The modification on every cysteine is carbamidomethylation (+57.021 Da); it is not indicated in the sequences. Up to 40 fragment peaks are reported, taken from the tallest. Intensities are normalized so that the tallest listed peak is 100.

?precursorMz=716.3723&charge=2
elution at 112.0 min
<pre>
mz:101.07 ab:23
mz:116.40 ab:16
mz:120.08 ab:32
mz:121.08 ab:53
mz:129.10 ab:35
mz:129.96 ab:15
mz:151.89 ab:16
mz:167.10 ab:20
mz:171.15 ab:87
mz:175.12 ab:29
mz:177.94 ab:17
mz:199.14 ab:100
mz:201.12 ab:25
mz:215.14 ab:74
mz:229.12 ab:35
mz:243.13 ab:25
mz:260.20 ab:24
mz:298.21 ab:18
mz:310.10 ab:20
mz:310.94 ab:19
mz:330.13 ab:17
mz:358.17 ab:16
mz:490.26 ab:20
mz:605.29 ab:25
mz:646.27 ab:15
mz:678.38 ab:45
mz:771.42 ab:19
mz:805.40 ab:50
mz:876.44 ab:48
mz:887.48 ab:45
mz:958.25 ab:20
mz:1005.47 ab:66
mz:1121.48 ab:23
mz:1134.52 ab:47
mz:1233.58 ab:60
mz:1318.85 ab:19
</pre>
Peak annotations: 175.12 [y1 +R] | 490.26 [y4 +VES] | 605.29 [y5 +D] | 805.40 [y7 +SL] | 876.44 [y8 +A] | 1005.47 [y9 +E] | 1134.52 [y10 +E] | 1233.58 [y11 +V] | 199.14 [b2 +VV] | 298.21 [b3 +V] | 171.15 [a2] | 201.12 [int. SL] | 229.12 [int. VE]
Putative peptide: VVVEEASLDVESR
Confidence in the match: 99%
PTMs: none
Calculated monoisotopic mass: 1430.7253 Da
Protein's organism: Physcomitrium patens
Measured neutral mass: 1430.730 Da
Order not shown by the fragments: S7-L8, V10-S12

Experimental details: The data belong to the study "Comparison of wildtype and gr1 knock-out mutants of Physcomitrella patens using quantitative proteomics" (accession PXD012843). Material from Physcomitrium patens was analysed. Recorded for this sample: material: protonema; treatment: high light; time: 1 h; mixed genotypes: wild type background (plastid roGFP2 sensor line) and gr1 knockout. The protease used was trypsin. MS/MS on Q Exactive, fragmentation by HCD.